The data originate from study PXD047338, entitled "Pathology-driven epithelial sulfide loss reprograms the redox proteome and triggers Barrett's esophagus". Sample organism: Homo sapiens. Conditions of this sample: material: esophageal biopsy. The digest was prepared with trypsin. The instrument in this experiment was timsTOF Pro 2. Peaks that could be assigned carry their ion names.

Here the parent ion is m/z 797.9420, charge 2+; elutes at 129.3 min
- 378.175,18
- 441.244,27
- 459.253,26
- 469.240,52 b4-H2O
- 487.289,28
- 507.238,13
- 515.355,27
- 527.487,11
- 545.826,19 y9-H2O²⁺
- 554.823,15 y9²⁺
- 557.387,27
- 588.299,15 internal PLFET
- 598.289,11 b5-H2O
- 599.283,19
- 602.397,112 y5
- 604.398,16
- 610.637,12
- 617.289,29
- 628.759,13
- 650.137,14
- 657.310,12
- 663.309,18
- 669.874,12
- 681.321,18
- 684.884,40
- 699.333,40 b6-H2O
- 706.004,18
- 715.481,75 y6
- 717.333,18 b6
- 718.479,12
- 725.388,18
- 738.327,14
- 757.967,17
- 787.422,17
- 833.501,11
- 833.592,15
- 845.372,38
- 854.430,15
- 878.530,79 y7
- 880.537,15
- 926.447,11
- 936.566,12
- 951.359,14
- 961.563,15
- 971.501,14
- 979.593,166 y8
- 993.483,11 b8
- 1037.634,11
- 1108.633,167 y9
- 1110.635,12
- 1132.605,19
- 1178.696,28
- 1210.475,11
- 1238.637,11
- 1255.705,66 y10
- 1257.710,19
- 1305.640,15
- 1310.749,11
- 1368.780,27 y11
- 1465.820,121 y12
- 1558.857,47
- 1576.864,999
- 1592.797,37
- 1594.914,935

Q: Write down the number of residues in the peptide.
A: Its length is 13 residues.

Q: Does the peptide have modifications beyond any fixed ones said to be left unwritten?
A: No.

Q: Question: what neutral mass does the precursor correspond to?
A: 1593.869 Da, from (m/z − 1.00728) × 2.

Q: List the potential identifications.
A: EPLFETYLSVLRK (0.99)